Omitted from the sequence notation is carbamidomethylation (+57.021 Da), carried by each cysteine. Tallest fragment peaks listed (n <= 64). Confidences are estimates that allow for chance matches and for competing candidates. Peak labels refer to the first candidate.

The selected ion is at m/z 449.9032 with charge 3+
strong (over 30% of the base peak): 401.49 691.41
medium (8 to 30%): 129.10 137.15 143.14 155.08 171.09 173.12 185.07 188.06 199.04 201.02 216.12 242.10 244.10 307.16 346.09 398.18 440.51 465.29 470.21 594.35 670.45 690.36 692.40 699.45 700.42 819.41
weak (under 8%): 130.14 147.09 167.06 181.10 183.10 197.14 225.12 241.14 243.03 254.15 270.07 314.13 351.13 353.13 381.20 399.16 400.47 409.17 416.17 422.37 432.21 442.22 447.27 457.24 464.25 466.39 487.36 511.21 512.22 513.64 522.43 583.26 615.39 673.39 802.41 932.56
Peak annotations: 185.07 y1 +R[+10.0083], 465.29 y4 +SGK[+8.0142], 594.35 y5 +E, 691.41 y6 +P, 346.09 y6++, 819.41 y7 +Q, 932.56 y8 +L, 216.12 b2 +NT, 416.17 b4 +AE, 442.22 b8++, 447.27 y4-H2O, 673.39 y6-H2O, 802.41 y7-NH3, 401.49 y7-H2O++, 199.04 b2-NH3, 270.07 b3-NH3, 398.18 b4-H2O, 511.21 b5-H2O, 188.06 a2, 466.39 y4 isotope, 692.40 y6 isotope
Candidate sequences:
1. NTAELQPESGK[+8.0142]R[+10.0083] (99%)
PTMs: a heavy SILAC label on K11 and a heavy SILAC label on R12
Chemical formula: C42[13C]12H92N12[15N]6O21
Calculated mass: 1346.6909 Da
Explained intensity: 46%
Bonds covered: 7 of 11
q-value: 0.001
Source protein: Protein phosphatase 1G (PPM1G, O15355)
Protein positions: 509-520
Neutral mass: 1346.688 Da

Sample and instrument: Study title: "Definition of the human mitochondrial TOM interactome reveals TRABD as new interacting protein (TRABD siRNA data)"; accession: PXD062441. Biological source: Homo sapiens. Recorded for this sample: strain: HEK293 Flp-In T-REx; material: whole cell lysate; medium: SILAC DMEM high glucose with 10% dialyzed FBS; time: 72 h after siRNA transfection; silac mix: TRABD siRNA versus non-targeting siRNA. Protein cleavage by trypsin. These are HCD spectra acquired on Orbitrap Ascend. The fragment scans are low resolution (about ±0.5 m/z).